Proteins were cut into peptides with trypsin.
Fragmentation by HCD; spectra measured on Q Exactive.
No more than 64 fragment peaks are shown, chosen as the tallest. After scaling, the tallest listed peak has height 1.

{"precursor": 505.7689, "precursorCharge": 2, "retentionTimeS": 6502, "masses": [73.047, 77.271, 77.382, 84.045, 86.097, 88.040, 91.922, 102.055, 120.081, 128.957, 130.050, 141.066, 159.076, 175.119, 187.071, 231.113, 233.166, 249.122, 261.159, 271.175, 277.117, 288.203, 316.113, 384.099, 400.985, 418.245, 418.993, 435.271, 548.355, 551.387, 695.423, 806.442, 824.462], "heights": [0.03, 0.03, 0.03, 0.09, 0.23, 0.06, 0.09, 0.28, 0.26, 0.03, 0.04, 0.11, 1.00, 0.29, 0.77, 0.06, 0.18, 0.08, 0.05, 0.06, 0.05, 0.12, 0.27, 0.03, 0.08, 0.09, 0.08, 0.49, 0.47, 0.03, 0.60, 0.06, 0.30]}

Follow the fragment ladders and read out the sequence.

Precursor at m/z 505.7689 and 2+, hence neutral mass 1009.523 Da.

With water plus a proton (19.018) as the starting point, the y ladder from the C-terminus reads:
y1 175.119: +156.101 = R
y2 288.203: +113.084 = L/I
y3 435.271: +147.068 = F
y4 548.355: +113.084 = L/I
y5 695.423: +147.068 = F
y6 824.462: +129.039 = E
MH+ exceeds the last y ion by 186.07, corresponding to a gap consistent with W, or A + D, or E + G

b ladder, starting at 1.007 for a proton, read from the N-terminus:
b? 187.071: +186.064 = a gap consistent with W, or A + D, or E + G
b? 316.113: +129.042 = E

That gives [186.064]EFLFLR; these steps do not settle the rest. Leu and Ile weigh the same, so both are written L.

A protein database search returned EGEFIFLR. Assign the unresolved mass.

The gap of 186.064 is EG, calculated 186.064.
Its calculated mass is 1009.523 Da, and the precursor gives 1009.523.

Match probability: 0.99
Fragment annotation: 175.119 (y_1); 288.203 (y_2); 435.271 (y_3); 548.355 (y_4); 695.423 (y_5); 824.462 (y_6); 187.071 (b_2); 316.113 (b_3); 271.175 (y_2-NH3); 418.245 (y_3-NH3); 102.055 (a_1); 159.076 (a_2); 233.166 (internal-FI-CO); 249.122 (internal-EF-CO); 261.159 (internal-FI); 277.117 (internal-EF); 84.045 (imm E-H2O); 86.097 (imm L/I); 120.081 (imm F)